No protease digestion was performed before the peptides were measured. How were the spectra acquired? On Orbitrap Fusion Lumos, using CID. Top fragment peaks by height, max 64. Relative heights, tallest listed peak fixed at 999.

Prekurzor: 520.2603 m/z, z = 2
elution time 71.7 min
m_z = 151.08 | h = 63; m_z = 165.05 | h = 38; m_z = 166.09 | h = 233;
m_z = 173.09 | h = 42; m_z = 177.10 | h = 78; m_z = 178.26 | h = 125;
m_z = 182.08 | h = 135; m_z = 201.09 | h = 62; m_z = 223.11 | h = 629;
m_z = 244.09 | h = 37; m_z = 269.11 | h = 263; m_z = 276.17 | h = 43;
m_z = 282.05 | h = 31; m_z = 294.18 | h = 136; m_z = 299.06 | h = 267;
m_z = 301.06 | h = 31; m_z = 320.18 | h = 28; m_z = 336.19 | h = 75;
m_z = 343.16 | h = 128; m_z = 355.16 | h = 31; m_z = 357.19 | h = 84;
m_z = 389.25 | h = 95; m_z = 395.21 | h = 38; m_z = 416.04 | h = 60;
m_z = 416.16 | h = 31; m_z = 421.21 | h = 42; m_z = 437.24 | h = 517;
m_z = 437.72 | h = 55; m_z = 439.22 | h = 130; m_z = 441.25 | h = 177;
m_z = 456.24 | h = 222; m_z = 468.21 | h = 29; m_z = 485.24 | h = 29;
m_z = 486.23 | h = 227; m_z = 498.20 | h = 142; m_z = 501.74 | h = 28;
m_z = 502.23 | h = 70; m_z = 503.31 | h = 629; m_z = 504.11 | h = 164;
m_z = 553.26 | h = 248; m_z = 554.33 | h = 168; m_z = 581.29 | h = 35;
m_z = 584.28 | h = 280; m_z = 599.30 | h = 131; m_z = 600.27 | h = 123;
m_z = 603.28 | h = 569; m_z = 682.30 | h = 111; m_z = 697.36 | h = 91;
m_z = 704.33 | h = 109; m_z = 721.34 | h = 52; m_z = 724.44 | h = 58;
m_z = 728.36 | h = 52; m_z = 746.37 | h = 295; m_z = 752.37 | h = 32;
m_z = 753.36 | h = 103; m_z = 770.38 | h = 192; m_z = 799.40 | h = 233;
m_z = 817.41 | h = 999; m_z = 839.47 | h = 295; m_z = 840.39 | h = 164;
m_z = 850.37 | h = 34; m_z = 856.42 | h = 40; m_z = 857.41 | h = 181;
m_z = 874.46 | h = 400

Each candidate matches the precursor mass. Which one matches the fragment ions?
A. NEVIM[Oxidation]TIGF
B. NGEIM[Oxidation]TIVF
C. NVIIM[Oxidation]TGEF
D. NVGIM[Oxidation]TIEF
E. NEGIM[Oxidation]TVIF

A
Counting the matched b and y ions gives 12 for A, 1 for B, 1 for C, 1 for D and 2 for E.

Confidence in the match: 0.99
Ions assigned: 817.41 is b7, 223.11 is y2, 603.28 is b5, 437.24 is y4, 584.28 is y5, 166.09 is y1, 799.40 is b7-H2O, 456.24 is b4, 857.41 is b8-NH3, 439.22 is b4-NH3, 343.16 is b3, 704.33 is b6, 697.36 is y6, 336.19 is y3, 856.42 is b8-H2O, 244.09 is b2
Likely interfering peptide: AEDGLLFKF, 2+, precursor 520.28. Ions: 201.09 is b2, 294.18 is y2, 441.25 is y3, 554.33 is y4, 599.30 is b6, 724.44 is y6, 746.37 is b7, 839.47 is y7